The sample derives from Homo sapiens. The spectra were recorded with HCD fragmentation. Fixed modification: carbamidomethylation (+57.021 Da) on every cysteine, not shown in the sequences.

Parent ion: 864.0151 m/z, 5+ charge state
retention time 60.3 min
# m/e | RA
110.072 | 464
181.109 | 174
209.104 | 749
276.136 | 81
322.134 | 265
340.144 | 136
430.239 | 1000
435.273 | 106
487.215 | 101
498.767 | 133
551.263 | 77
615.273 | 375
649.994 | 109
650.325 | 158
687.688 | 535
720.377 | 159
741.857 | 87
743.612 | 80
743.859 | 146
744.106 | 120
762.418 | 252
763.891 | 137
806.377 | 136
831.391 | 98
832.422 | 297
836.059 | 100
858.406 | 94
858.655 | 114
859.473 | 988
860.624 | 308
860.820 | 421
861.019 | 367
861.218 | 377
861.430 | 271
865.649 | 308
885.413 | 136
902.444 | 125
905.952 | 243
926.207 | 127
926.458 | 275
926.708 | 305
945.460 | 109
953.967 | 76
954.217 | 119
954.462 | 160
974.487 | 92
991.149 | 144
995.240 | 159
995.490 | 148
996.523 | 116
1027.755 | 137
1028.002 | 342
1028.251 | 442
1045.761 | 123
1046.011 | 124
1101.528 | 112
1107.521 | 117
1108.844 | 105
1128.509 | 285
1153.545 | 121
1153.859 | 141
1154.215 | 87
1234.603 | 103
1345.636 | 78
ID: HAMFQPFLEMIHEAQQAMDIHFHSPAFQHPPTEFIR 0.99
Monoisotopic mass: 4315.0343 Da; Share of listed intensity explained: 59%; Cleavages seen: 18 of 35; Protein: Clusterin (CLU, P10909); Taxon: Homo sapiens; Neutral mass: 4315.039 Da; Stretches of unproven order: H1-A2, P6-E9, M10-I11, A14-D19, P25-Q28, P31-E33, F34-R36
Annotated peaks: 110.072 is immonium H; 181.109 is a2; 209.104 is b2; 276.136 is int(FQ); 322.134 is b3-18; 340.144 is b3; 430.239 is y7(2+); 435.273 is y3; 487.215 is b4; 498.767 is y8(2+); 551.263 is b9(2+); 615.273 is b5; 649.994 is y16(3+); 650.325 is y16(3+) iso1; 687.688 is y17(3+); 720.377 is y12(2+); 741.857 is b12(2+); 762.418 is y6; 763.891 is y13(2+); 806.377 is b13(2+); 832.422 is y14(2+); 836.059 is b21(3+); 859.473 is y7; 902.444 is y23(3+); 905.952 is y15(2+); 945.460 is y24(3+); 954.462 is b8-18; 974.487 is y16(2+); 991.149 is y25(3+); 996.523 is y8; 1101.528 is b9; 1107.521 is b28(3+); 1128.509 is b19(2+); 1234.603 is y31(3+); 1345.636 is b11